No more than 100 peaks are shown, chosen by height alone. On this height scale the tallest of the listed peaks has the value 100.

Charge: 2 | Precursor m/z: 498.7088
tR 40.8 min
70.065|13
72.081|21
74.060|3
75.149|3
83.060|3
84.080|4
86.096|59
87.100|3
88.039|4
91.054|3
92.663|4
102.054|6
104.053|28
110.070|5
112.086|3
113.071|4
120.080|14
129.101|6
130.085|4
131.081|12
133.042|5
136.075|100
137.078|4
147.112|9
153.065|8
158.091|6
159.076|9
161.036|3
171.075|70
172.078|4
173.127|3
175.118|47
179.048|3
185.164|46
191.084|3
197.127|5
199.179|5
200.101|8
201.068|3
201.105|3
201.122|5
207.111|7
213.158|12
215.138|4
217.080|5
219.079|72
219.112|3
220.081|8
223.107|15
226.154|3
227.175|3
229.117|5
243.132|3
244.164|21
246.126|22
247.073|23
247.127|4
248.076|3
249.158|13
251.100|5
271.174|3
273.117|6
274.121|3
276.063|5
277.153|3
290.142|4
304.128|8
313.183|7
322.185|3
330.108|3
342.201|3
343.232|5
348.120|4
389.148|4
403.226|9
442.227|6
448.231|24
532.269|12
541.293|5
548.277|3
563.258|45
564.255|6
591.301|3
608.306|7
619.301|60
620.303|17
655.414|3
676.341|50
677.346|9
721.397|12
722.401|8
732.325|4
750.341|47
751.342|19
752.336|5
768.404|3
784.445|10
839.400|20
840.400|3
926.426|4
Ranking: {"DMMSEIDR": "99%"}
Modified residues: none | Formula: C38H65N11O16S2 | Precursor mass error: -2.2 ppm | Bonds covered: 6 of 7 | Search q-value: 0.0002 | Organism: Homo sapiens | Order taken from the database: D1-M2
Peak annotations: 86.096 [L/I immonium], 87.100 [L/I immonium M+1], 88.039 [a1], 102.054 [E immonium], 104.053 [M immonium], 112.086 [R-NH3 immonium], 158.091 [y1-NH3], 175.118 [y1], 219.079 [a2], 220.081 [a2 M+1], 247.073 [b2], 248.076 [b2 M+1], 273.117 [y2-NH3], 274.121 [y2-NH3 M+1], 290.142 [y2], 330.108 [internal-MSE-H2O], 348.120 [internal-MSE], 403.226 [y3], 532.269 [y4], 619.301 [y5], 620.303 [y5 M+1], 732.325 [y6-H2O], 750.341 [y6], 751.342 [y6 M+1]

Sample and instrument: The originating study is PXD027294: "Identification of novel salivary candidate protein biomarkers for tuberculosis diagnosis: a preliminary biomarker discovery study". Biological source: Homo sapiens. Experimental condition: material: saliva. Digest: trypsin. Measured on Q Exactive (HCD).